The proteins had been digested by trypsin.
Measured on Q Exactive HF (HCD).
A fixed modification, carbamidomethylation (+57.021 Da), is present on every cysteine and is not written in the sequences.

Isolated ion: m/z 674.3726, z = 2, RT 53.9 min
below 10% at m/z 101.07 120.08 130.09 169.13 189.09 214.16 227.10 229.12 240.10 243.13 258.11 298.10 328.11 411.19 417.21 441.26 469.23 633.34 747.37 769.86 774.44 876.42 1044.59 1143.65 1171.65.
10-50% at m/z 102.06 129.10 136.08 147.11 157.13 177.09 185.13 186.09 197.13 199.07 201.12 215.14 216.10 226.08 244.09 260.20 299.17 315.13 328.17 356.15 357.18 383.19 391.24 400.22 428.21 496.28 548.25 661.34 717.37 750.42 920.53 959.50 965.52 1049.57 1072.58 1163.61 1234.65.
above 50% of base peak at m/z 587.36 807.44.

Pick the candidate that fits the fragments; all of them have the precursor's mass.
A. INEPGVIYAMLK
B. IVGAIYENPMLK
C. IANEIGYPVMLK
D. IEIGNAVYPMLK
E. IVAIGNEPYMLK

C, namely IANEIGYPVMLK.

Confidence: 99%
Matched peaks: 147.11 -> y1 | 260.20 -> y2 | 391.24 -> y3 | 587.36 -> y5 | 750.42 -> y6 | 807.44 -> y7 | 920.53 -> y8 | 1049.57 -> y9 | 1163.61 -> y10 | 1234.65 -> y11 | 185.13 -> b2 | 299.17 -> b3 | 428.21 -> b4 | 129.10 -> y1-H2O | 130.09 -> y1-NH3 | 411.19 -> b4-NH3 | 157.13 -> a2 | 400.22 -> a4 | 169.13 -> PV-CO internal | 186.09 -> AN internal | 197.13 -> PV internal | 215.14 -> EI-CO internal | 216.10 -> NE-CO internal | 226.08 -> NE-H2O internal | 243.13 -> EI internal | 244.09 -> NE internal | 315.13 -> ANE internal | 328.17 -> PVM internal | 357.18 -> NEI internal | 417.21 -> GYPV internal | 441.26 -> PVML internal | 102.06 -> imm(E) | 136.08 -> imm(Y)